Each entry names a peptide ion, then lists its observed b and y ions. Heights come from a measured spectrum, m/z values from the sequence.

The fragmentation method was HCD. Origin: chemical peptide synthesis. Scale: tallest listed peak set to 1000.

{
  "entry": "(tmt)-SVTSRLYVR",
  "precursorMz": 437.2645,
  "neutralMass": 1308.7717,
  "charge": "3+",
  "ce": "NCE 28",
  "data": [[175.1190, 830, "y_1"], [219.1290, 20, "y_3(2+)"], [274.1874, 130, "y_2"], [275.6710, 70, "y_4(2+)"], [317.2022, 60, "b_1"], [353.7216, 50, "y_5(2+)"], [380.7294, 590, "b_5(2+)"], [397.2376, 60, "y_6(2+)"], [416.2707, 370, "b_2"], [447.7614, 30, "y_7(2+)"], [497.2956, 100, "y_8(2+)"], [517.3184, 230, "b_3"], [518.8030, 700, "b_7(2+)"], [550.3348, 470, "y_4"], [568.3373, 1000, "b_8(2+)"], [604.3503, 80, "b_4"]]
}

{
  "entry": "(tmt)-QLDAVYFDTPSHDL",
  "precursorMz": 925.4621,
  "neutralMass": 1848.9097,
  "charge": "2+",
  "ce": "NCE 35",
  "data": [[247.1288, 20, "y_2"], [358.2288, 340, "b_1"], [384.1878, 510, "y_3"], [471.2198, 120, "y_4"], [471.3128, 150, "b_2"], [568.2725, 390, "y_5"], [586.3398, 750, "b_3"], [657.3769, 660, "b_4"], [669.3203, 160, "y_6"], [756.4453, 1000, "b_5"], [784.3472, 20, "y_7"], [802.4013, 30, "b_12(2+)"], [859.9148, 100, "b_13(2+)"], [919.5087, 540, "b_6"], [931.4156, 20, "y_8"], [1066.5770, 130, "b_7"], [1094.4789, 30, "y_9"], [1181.6040, 480, "b_8"], [1282.6517, 160, "b_9"], [1466.7365, 40, "b_11"]]
}

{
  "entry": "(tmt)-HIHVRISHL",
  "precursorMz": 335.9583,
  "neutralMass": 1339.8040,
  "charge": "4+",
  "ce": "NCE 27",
  "data": [[132.1019, 190, "y_1"], [184.1182, 200, "b_1(2+)"], [269.1608, 50, "y_2"], [287.8400, 110, "y_7(3+)"], [291.5187, 30, "b_5(3+)"], [309.1897, 150, "b_3(2+)"], [325.5347, 100, "y_8(3+)"], [356.1928, 40, "y_3"], [358.2241, 90, "b_7(3+)"], [358.7239, 30, "b_4(2+)"], [362.7269, 160, "y_6(2+)"], [367.2291, 1000, "b_1"], [403.9104, 80, "b_8(3+)"], [431.2563, 570, "y_7(2+)"], [436.7744, 190, "b_5(2+)"], [469.2769, 20, "y_4"], [480.3132, 230, "b_2"], [487.7983, 60, "y_8(2+)"], [493.3165, 60, "b_6(2+)"], [536.8325, 500, "b_7(2+)"], [625.3780, 70, "y_5"], [724.4464, 90, "y_6"]]
}

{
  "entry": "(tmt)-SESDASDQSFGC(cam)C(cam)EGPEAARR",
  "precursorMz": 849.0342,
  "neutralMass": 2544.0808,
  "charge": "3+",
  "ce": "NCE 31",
  "data": [[237.1508, 200, "y_4(2+)"], [378.7092, 400, "y_7(2+)"], [648.3038, 400, "b_4"], [812.8514, 1000, "y_14(2+)"], [921.3999, 800, "b_7"], [949.3994, 600, "y_17(2+)"], [1185.9918, 200, "b_20(2+)"]]
}

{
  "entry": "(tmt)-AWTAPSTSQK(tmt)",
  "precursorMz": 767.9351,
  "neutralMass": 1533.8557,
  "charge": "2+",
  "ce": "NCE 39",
  "data": [[301.2073, 1000, "b_1"], [376.2757, 380, "y_1"], [438.7531, 30, "y_6(2+)"], [474.2716, 10, "y_7(2+)"], [487.2866, 490, "b_2"], [504.3343, 160, "y_2"], [588.3343, 580, "b_3"], [591.3663, 220, "y_3"], [659.3714, 400, "b_4"], [692.4140, 100, "y_4"], [756.4242, 20, "b_5"], [779.4460, 80, "y_5"], [843.4562, 30, "b_6"], [876.4988, 640, "y_6"], [944.5039, 20, "b_7"], [947.5359, 180, "y_7"], [1031.5359, 20, "b_8"], [1048.5836, 140, "y_8"], [1159.5945, 10, "b_9"], [1234.6630, 60, "y_9"]]
}

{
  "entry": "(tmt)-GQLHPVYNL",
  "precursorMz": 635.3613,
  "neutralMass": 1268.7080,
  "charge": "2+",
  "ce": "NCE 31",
  "data": [[246.1448, 60, "y_2"], [333.2003, 590, "b_4(2+)"], [381.7266, 310, "b_5(2+)"], [409.2082, 90, "y_3"], [415.2502, 60, "b_2"], [431.2608, 920, "b_6(2+)"], [508.2766, 20, "y_4"], [512.7925, 460, "b_7(2+)"], [528.3343, 290, "b_3"], [569.8140, 360, "b_8(2+)"], [605.3293, 360, "y_5"], [665.3932, 1000, "b_4"], [742.3882, 20, "y_6"], [861.5144, 90, "b_6"], [983.5309, 30, "y_8"]]
}

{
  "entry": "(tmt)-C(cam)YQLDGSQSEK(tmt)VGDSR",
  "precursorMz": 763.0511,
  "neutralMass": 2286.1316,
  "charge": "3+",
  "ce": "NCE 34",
  "data": [[175.1190, 50, "y_1"], [262.1510, 1000, "y_2"], [390.2009, 100, "b_1"], [434.1994, 30, "y_4"], [445.7665, 70, "y_6(2+)"], [510.2878, 10, "y_7(2+)"], [533.2678, 30, "y_5"], [553.2642, 50, "b_2"], [553.8038, 20, "y_8(2+)"], [617.8331, 20, "y_9(2+)"], [661.3491, 10, "y_10(2+)"], [681.3228, 90, "b_3"], [689.8598, 520, "y_11(2+)"], [747.3733, 40, "y_12(2+)"], [794.4068, 40, "b_4"], [803.9153, 30, "y_13(2+)"], [867.9446, 20, "y_14(2+)"], [877.9428, 60, "b_11(2+)"], [909.4338, 230, "b_5"], [927.4771, 30, "b_12(2+)"], [949.4763, 60, "y_15(2+)"], [955.9877, 10, "b_13(2+)"], [966.4553, 20, "b_6"], [1013.5012, 570, "b_14(2+)"], [1053.4873, 10, "b_7"], [1057.0172, 50, "b_15(2+)"], [1106.6003, 10, "y_8"], [1397.6205, 10, "b_10"]]
}